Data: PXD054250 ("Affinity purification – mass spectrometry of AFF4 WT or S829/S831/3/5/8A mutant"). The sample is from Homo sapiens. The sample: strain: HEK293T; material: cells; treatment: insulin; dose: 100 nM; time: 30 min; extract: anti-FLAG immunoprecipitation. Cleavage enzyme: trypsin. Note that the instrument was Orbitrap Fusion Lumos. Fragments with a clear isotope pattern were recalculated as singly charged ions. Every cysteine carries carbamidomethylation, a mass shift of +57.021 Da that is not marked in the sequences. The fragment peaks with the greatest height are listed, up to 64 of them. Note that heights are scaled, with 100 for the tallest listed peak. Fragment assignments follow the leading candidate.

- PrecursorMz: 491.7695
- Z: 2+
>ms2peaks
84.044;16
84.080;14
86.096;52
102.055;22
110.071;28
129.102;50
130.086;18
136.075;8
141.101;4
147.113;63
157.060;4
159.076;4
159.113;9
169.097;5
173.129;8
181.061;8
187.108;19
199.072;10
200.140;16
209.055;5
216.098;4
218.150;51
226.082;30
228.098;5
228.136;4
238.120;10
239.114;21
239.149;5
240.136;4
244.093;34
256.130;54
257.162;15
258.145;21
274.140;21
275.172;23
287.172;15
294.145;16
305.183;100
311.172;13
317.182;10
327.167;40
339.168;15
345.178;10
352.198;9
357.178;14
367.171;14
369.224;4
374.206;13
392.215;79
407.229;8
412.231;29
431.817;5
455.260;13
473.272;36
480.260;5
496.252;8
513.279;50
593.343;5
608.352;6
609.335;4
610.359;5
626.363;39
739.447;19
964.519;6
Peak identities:
147.113,y1
275.172,y2
412.231,y3
513.279,y4
626.363,y5
739.447,y6
244.093,b2
357.178,b3
129.102,y1-18
130.086,y1-17
257.162,y2-18
258.145,y2-17
496.252,y4-17
608.352,y5-18
609.335,y5-17
226.082,b2-18
339.168,b3-18
102.055,a1
216.098,a2
352.198,ITH internal
367.171,THQ internal
480.260,ITHQ internal
84.044,imm E-18
84.080,imm K-17
86.096,imm L/I
110.071,imm H
Top hit: ENLITHQK
Confidence in the match: weak
Not ruled out: ENLLTHQK, weak
Precursor neutral mass: 981.524 Da